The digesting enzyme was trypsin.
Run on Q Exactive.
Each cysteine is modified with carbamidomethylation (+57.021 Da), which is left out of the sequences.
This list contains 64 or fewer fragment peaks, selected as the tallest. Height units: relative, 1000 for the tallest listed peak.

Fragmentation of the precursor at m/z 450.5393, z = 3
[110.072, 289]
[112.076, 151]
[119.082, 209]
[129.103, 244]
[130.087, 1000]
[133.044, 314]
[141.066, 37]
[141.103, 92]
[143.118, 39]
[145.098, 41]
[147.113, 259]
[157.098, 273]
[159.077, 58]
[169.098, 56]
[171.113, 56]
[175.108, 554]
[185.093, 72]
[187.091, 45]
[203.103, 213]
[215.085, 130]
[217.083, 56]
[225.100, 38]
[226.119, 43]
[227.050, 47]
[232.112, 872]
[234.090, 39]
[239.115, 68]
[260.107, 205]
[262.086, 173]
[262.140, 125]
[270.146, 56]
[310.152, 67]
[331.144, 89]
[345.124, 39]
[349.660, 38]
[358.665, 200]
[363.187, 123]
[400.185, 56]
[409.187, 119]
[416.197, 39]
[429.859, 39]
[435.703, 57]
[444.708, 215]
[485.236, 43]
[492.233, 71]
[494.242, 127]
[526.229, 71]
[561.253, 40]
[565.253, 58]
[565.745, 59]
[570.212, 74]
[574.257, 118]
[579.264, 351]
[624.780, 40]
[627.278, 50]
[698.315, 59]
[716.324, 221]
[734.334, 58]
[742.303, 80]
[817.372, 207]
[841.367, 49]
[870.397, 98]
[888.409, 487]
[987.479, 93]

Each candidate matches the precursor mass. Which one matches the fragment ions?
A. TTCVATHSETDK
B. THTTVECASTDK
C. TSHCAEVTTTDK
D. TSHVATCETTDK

A, namely TTCVATHSETDK.

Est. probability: 99%
Peaks accounted for:
110.07	imm H
129.10	y1-H2O+
130.09	y1-NH3+
133.04	imm C(cam)
143.12	int(VA-CO)
147.11	y1+
171.11	int(VA)
175.11	a2+
185.09	b2-H2O+
203.10	b2+
217.08	int(SE)
225.10	int(HS)
232.11	int(CV-CO)
234.09	int(TC-CO)
239.12	int(TH)
260.11	int(CV)
262.09	int(TC)
262.14	y2+
310.15	int(ATH)
331.14	int(CVA)
345.12	b3-H2O+
349.66	y6-H2O++
358.67	y6++
363.19	y3+
400.19	y7-H2O++
409.19	y7++
435.70	y8-H2O++
444.71	y8++
485.24	y9-H2O++
492.23	y4+
494.24	y9++
561.25	y5-H2O+
565.25	y10-H2O++
565.75	y10-NH3++
574.26	y10++
579.26	y5+
624.78	y11++
698.32	y6-H2O+
716.32	y6+
817.37	y7+
870.40	y8-H2O+
888.41	y8+
987.48	y9+